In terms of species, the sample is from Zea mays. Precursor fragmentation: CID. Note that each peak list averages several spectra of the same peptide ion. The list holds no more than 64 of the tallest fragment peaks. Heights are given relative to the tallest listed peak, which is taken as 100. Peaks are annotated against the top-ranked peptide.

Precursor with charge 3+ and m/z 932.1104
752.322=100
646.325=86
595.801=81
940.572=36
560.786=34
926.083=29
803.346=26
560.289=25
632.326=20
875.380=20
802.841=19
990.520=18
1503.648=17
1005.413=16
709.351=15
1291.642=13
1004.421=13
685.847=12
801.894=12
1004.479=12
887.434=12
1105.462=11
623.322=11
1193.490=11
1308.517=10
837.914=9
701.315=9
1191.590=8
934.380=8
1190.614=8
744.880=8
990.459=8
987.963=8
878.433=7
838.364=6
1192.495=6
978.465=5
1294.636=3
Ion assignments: {"701.315": "y5", "875.380": "y7 +SS", "1004.421": "y8 +E", "1105.462": "y9 +T", "1192.495": "y10 +S", "1503.648": "y13 +PVD", "752.322": "y13++", "802.841": "y14++ +T", "838.364": "y15++ +A", "709.351": "b8", "990.520": "b11 +PAI", "560.289": "b12++ +E", "595.801": "b13++ +A", "1291.642": "b14 +T", "646.325": "b14++", "801.894": "b17++ +PVD", "685.847": "b15-H2O++", "926.083": "precursor-H2O+++", "560.786": "b12++ M+1", "803.346": "y14++ M+1", "1005.413": "y8 M+1"}
Likeliest peptide: AGAVHSVSPAIEATPVDSTESSFDTYR, very likely
PTMs: none | Molecular formula: C120H184N32O45 | Calculated mass: 2793.3093 Da | Matched intensity: 75% | Bonds covered: 10 of 26